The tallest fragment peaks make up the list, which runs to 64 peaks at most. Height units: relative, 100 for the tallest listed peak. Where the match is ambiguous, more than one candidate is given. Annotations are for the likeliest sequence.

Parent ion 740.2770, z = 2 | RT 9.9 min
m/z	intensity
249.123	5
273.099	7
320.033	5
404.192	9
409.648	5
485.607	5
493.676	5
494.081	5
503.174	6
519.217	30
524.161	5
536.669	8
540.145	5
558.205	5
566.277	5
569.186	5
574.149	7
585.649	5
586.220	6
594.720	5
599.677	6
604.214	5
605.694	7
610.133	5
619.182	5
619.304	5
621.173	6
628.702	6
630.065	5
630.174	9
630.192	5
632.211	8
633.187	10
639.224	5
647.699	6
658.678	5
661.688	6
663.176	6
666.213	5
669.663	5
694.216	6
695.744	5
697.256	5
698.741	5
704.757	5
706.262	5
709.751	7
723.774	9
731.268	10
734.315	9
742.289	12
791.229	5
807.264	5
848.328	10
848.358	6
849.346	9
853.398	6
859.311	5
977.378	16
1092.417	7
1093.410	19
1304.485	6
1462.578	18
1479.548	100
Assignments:
y4: 404.192
y5: 519.217
y8: 848.328
y9: 977.378
y10: 1092.417
y11^2+: 604.214
y14^2+: 704.757
b6: 503.174
b7: 632.211
y14-H2O^2+: 695.744
p-H2O^2+: 731.268
p: 1479.548
Call: ASGGDDEDDVN[Deamidated]GGDR (confidence 98%)
Elemental formula: C54H82N18O31 | Calculated monoisotopic mass: 1478.5393 Da | Share of listed intensity explained: 38% | Bond coverage: 7 of 14 | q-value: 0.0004 | Measured neutral mass: 1478.539 Da | Order taken from the database: S2-G4, D8-V10, G12-R15

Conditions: Species of origin: Caulobacter vibrioides NA1000. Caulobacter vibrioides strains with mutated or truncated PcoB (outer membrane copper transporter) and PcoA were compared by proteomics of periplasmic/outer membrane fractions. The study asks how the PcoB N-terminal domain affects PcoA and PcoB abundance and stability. Recorded for this sample: strain: NA1000; medium: PYE. The protein sample was treated with trypsin for digestion. Mass spectrometer used: timsTOF Pro.